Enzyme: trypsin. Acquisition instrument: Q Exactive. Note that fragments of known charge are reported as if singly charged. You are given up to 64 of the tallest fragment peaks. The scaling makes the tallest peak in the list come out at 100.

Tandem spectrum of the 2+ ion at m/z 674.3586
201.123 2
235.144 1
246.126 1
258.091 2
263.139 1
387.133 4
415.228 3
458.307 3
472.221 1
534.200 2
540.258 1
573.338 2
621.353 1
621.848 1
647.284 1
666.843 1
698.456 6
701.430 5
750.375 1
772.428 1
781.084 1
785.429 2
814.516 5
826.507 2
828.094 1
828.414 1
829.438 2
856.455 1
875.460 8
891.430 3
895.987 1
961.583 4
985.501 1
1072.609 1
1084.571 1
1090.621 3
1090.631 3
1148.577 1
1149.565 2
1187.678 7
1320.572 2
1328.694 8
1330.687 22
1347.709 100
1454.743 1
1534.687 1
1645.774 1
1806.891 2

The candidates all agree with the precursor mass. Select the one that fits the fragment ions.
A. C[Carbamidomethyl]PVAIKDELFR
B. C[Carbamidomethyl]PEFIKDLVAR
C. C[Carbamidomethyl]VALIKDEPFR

(B)
Looking at matched b and y ions, we get 3 for A, 11 for B and 1 for C.

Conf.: 99%
Peak assignments: y4 458.307, y5 573.338, y6 701.430, y7 814.516, y8 961.583, y9 1090.621, y10 1187.678, b2 258.091, b3 387.133, b4 534.200, b5 647.284, y9-H2O 1072.609, precursor 1347.709